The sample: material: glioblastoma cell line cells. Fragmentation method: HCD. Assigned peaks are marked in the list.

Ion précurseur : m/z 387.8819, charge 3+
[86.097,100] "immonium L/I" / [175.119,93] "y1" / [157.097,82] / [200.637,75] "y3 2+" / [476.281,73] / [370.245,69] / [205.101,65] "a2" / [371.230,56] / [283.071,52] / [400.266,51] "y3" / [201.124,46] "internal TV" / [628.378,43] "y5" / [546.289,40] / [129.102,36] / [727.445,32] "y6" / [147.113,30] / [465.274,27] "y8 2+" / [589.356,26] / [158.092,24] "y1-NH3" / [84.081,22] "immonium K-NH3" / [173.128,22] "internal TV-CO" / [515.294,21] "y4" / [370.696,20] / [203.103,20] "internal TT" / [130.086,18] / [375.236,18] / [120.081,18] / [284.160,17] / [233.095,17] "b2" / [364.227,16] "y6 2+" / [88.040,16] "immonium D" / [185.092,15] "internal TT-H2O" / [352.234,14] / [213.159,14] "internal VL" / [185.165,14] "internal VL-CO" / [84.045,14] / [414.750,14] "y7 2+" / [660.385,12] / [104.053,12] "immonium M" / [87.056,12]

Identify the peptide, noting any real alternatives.
TMTTVLDPKR
Estimated confidence: confident

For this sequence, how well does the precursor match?
The calculated m/z is 387.8814, so the error is +1.3 ppm.